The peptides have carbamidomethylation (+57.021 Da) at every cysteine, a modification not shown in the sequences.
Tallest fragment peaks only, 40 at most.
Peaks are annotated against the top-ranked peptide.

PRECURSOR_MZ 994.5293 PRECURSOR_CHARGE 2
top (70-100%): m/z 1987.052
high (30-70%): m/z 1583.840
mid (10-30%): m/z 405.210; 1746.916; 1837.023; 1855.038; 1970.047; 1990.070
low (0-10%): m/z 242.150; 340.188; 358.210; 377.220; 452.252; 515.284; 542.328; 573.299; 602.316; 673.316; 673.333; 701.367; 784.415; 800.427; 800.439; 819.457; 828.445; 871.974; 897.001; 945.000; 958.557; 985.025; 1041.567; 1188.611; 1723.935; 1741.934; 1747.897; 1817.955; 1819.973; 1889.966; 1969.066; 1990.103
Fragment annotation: y3 +NPK (358.210), y5 +AI (542.328), y10 (1041.567), y11 +F (1188.611), y15 (1583.840), y16 +Y (1746.916), y17 +A (1817.955), y18++ +A (945.000), b3 +VAA (242.150), b4 +Y (405.210), b6 +PA (573.299), b7 +Q (701.367), b8 +V (800.427), a4 (377.220)
Proposed peptides:
  VAAYPAQVFDAEIAAINPK (very strong, 99%)
PTMs: none
Chemical formula: C92H142N22O27
Monoisotopic mass: 1987.0415 Da
Precursor mass error: +1.3 ppm
Share of listed intensity explained: 33%

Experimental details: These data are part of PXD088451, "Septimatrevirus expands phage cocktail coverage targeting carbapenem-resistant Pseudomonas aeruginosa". Proteins were digested with trypsin. Instrument of acquisition: timsTOF HT.